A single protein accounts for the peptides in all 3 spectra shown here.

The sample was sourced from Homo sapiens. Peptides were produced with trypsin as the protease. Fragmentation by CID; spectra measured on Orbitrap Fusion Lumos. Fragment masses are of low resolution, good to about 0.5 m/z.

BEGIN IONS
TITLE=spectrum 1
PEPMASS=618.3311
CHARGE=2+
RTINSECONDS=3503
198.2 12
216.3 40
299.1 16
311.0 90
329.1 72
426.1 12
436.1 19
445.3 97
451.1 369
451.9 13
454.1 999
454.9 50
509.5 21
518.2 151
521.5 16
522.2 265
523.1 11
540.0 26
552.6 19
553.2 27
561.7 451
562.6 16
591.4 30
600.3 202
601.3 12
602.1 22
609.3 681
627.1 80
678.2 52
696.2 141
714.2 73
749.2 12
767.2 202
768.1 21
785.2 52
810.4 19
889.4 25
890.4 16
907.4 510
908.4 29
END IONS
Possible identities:
* [Acetyl]-ASQPNSSAK[TMTpro] 0.99
Annotation:
- y1, 451.1
- y2, 522.2
- y6, 907.4
- y6^2, 454.1
- y7^2, 518.2
- y8^2, 561.7
- b3, 329.1
- b4, 426.1
- b5, 540.0
- b6, 627.1
- b7, 714.2
- b8, 785.2
- y3-H2O, 591.4
- y4-H2O, 678.2
- y6-H2O, 889.4
- y6-H2O^2, 445.3
- b3-H2O, 311.0
- b8-H2O, 767.2
- b7-H2O or y4, 696.2
- y6 13C, 908.4

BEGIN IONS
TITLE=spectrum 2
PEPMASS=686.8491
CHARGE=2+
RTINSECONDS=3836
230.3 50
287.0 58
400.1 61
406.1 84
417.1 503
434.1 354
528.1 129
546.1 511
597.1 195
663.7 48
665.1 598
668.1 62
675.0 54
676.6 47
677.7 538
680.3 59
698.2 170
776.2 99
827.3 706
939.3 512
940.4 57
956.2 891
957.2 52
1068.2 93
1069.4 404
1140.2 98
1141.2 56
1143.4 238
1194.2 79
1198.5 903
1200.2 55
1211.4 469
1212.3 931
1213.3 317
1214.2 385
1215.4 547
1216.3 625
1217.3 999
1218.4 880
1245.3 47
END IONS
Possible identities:
* [TMTpro]-EYTEEIER 0.99
Annotation:
- y3, 417.1
- y4, 546.1
- y5, 675.0
- y6, 776.2
- y7, 939.3
- b1, 434.1
- b2, 597.1
- b3, 698.2
- b4, 827.3
- b5, 956.2
- b6, 1069.4
- b7, 1198.5
- y2-NH3, 287.0
- y3-NH3, 400.1
- y4-H2O, 528.1
- b3-H2O, 680.3
- a1, 406.1
- p-H2O^2, 677.7
- y7 13C, 940.4
- b5 13C, 957.2

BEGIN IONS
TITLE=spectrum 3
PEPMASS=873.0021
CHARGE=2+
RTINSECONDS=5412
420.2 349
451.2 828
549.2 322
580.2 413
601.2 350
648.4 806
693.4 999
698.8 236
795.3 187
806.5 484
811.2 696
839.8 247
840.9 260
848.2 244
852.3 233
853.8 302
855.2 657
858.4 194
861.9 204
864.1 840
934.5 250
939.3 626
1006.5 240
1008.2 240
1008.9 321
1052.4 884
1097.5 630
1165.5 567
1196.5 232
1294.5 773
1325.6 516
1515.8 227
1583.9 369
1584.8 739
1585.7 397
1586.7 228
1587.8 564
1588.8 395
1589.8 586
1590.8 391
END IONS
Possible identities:
* [TMTpro]-DEVYQILEK[TMTpro] 0.99
Annotation:
- y1, 451.2
- y2, 580.2
- y3, 693.4
- y4, 806.5
- y5, 934.5
- y6, 1097.5
- y7, 1196.5
- y8, 1325.6
- b1, 420.2
- b2, 549.2
- b3, 648.4
- b4, 811.2
- b5, 939.3
- b6, 1052.4
- b7, 1165.5
- b8, 1294.5
- p-H2O^2, 864.1

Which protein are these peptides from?
Kinesin-like protein KIF11 (KIF11, P52732).

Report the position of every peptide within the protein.
ASQPNSSAK (2-10), DEVYQILEK (208-216), EYTEEIER (377-384).

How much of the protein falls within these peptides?
26 of 1056 residues, which is 2%.